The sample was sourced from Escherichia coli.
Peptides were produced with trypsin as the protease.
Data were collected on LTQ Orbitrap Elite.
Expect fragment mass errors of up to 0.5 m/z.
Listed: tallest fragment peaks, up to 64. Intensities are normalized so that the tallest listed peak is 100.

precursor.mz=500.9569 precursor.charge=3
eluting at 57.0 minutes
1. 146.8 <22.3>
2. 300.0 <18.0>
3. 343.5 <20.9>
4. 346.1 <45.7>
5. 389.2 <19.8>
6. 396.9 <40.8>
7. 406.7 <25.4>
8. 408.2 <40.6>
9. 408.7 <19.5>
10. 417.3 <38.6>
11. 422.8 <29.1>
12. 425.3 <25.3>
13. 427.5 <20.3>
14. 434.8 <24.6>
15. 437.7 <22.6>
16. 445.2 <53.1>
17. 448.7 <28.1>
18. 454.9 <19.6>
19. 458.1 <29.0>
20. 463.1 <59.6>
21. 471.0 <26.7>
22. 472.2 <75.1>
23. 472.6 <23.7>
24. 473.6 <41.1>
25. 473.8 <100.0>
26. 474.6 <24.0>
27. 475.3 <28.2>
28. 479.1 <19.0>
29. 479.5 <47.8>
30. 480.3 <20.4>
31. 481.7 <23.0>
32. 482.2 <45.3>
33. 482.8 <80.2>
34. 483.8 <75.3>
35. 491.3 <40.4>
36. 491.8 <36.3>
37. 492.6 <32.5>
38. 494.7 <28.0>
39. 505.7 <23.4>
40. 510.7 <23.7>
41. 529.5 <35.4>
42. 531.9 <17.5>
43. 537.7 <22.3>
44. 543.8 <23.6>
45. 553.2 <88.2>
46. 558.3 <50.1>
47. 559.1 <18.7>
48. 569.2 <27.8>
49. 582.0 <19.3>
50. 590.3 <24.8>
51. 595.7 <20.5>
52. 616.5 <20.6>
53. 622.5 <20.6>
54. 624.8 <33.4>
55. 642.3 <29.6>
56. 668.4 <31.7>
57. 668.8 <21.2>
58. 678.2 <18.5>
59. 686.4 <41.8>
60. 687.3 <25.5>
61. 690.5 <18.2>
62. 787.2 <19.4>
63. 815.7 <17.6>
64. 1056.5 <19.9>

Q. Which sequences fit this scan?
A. RVLALDM[+15.9949]GALVAGAK [99%]

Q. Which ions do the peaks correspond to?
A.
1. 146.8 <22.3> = unassigned
2. 300.0 <18.0> = unassigned
3. 343.5 <20.9> = unassigned
4. 346.1 <45.7> = y4
5. 389.2 <19.8> = unassigned
6. 396.9 <40.8> = unassigned
7. 406.7 <25.4> = unassigned
8. 408.2 <40.6> = b7^2
9. 408.7 <19.5> = unassigned
10. 417.3 <38.6> = y9^2
11. 422.8 <29.1> = unassigned
12. 425.3 <25.3> = unassigned
13. 427.5 <20.3> = unassigned
14. 434.8 <24.6> = unassigned
15. 437.7 <22.6> = unassigned
16. 445.2 <53.1> = y5
17. 448.7 <28.1> = unassigned
18. 454.9 <19.6> = unassigned
19. 458.1 <29.0> = unassigned
20. 463.1 <59.6> = b9-H2O^2
21. 471.0 <26.7> = unassigned
22. 472.2 <75.1> = b9^2
23. 472.6 <23.7> = unassigned
24. 473.6 <41.1> = unassigned
25. 473.8 <100.0> = unassigned
26. 474.6 <24.0> = unassigned
27. 475.3 <28.2> = unassigned
28. 479.1 <19.0> = unassigned
29. 479.5 <47.8> = unassigned
30. 480.3 <20.4> = unassigned
31. 481.7 <23.0> = unassigned
32. 482.2 <45.3> = unassigned
33. 482.8 <80.2> = unassigned
34. 483.8 <75.3> = unassigned
35. 491.3 <40.4> = unassigned
36. 491.8 <36.3> = unassigned
37. 492.6 <32.5> = unassigned
38. 494.7 <28.0> = unassigned
39. 505.7 <23.4> = unassigned
40. 510.7 <23.7> = unassigned
41. 529.5 <35.4> = unassigned
42. 531.9 <17.5> = unassigned
43. 537.7 <22.3> = unassigned
44. 543.8 <23.6> = unassigned
45. 553.2 <88.2> = b5
46. 558.3 <50.1> = y6
47. 559.1 <18.7> = y6 M+1
48. 569.2 <27.8> = unassigned
49. 582.0 <19.3> = unassigned
50. 590.3 <24.8> = unassigned
51. 595.7 <20.5> = unassigned
52. 616.5 <20.6> = unassigned
53. 622.5 <20.6> = unassigned
54. 624.8 <33.4> = unassigned
55. 642.3 <29.6> = b13^2
56. 668.4 <31.7> = b6
57. 668.8 <21.2> = b14-H2O^2
58. 678.2 <18.5> = unassigned
59. 686.4 <41.8> = y8
60. 687.3 <25.5> = unassigned
61. 690.5 <18.2> = unassigned
62. 787.2 <19.4> = unassigned
63. 815.7 <17.6> = unassigned
64. 1056.5 <19.9> = b10

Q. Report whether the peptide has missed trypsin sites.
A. The chain stayed uncut after R1, which makes 1.